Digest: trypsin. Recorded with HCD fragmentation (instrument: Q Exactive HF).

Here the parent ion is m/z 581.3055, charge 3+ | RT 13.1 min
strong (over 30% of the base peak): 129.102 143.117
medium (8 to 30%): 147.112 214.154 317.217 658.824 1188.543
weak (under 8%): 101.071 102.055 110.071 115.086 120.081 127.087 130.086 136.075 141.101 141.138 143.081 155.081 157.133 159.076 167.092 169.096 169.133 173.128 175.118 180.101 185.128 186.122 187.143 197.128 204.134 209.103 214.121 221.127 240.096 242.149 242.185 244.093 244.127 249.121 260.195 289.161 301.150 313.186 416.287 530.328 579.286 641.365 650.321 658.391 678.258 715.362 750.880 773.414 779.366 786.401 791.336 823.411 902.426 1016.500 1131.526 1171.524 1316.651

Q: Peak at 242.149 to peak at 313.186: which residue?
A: Taking the difference yields 71.037, in agreement with alanine (A), residue mass 71.037.

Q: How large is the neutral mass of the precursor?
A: Taking the proton mass 1.00728 off the m/z and then multiplying by 3 gives 1740.895 Da.

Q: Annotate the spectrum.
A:
y1 +K 147.112
y2 +I 260.195
y3 +G 317.217
y4 +V 416.287
y5 +N 530.328
y6 +Q 658.391
y7 +D 773.414
y9 +NE 1016.500
y10 +D 1131.526
y11 +G 1188.543
y12 +K 1316.651
y12++ 658.824
y13++ +L 715.362
y14++ +A 750.880
y15++ +A 786.401
b2 +[+57.0215]-IA 242.149
b3 +A 313.186
y1-H2O 129.102
y1-NH3 130.086
y2-H2O 242.185
y6-NH3 641.365
y11-NH3 1171.524
a1 143.117
a2 214.154
int. AA-CO 115.086
int. AA 143.081
int. AL-CO 157.133
int. AL 185.128
int. KG 186.122
int. NE 244.093
int. KGD 301.150
Imm-Q 101.071
Imm-E 102.055

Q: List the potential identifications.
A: [+57.0215]-IAALKGDNEDQNVGIK
Confidence: 90%

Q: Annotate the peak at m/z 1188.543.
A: The ion y11 gives the peak at m/z 1188.543; it corresponds to the last 11 residues (GDNEDQNVGIK), charge 1+.

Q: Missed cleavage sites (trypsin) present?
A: Count: 1. Location: after K5.